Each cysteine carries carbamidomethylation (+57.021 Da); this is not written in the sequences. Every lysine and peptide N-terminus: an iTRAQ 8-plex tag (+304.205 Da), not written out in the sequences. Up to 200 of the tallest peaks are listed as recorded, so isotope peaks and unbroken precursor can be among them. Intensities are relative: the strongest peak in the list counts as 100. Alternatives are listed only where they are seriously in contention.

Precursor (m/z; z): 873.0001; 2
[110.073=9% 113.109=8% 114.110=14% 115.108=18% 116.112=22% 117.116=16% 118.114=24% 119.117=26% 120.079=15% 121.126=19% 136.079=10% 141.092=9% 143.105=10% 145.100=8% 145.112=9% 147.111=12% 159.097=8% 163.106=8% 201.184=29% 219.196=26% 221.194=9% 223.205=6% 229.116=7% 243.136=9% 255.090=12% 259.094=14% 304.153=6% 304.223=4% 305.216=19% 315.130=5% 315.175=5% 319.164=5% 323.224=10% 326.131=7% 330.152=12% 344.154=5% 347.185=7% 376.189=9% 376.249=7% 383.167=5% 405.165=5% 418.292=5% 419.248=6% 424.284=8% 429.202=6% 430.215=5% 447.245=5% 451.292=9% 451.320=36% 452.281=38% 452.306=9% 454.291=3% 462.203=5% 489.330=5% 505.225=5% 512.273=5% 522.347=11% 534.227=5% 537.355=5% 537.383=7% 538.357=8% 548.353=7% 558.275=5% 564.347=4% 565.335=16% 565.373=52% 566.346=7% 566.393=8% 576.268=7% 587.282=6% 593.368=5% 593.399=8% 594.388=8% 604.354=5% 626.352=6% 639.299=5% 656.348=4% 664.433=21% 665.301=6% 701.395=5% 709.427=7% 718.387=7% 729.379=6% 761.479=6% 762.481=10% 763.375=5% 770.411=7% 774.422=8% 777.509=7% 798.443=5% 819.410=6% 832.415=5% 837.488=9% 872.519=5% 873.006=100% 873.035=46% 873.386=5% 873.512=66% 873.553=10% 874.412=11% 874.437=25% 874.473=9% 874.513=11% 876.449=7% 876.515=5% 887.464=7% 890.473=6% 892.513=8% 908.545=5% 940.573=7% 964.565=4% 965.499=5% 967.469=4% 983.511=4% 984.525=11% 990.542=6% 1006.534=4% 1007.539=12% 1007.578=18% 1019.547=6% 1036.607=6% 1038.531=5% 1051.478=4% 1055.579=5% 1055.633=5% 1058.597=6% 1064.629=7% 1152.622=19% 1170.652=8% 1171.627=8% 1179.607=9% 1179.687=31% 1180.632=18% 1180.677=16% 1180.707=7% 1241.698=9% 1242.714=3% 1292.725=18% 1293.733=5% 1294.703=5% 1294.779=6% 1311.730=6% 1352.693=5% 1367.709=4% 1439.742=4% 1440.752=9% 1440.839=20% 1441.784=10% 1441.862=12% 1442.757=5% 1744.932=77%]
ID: FLPVFQ(deam)DAAK (confidence 85%); none of these (confidence 15%)
Mods: deamidation on Q6
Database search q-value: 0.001
Measured neutral mass: 1743.986 Da
Identified fragments: tag reporter 113.109, tag reporter 114.110, tag reporter 115.108, tag reporter 116.112, tag reporter 117.116, tag reporter 118.114, tag reporter 119.117, a1+ 424.284, y1+ 451.320, b1+ 452.281, y2+ 522.347, b2+ 565.373, y3+ 593.399, b4+ 761.479, precursor++ 873.006, precursor++ iso1 873.512, b5+ 908.545, y6+ 984.525, b7+ 1152.622, y8+ 1180.632, b9+ 1294.703

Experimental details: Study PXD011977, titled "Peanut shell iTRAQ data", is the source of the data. Organism: Arachis hypogaea. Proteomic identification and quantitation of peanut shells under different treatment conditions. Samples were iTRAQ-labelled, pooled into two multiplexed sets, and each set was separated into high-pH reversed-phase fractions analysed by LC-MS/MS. Sample details: run type: fraction series; material: shell; extract: high-pH reversed-phase peptide fraction; itraq channels: mixed treatment conditions. For digestion, trypsin was used. Measured on TripleTOF 5600.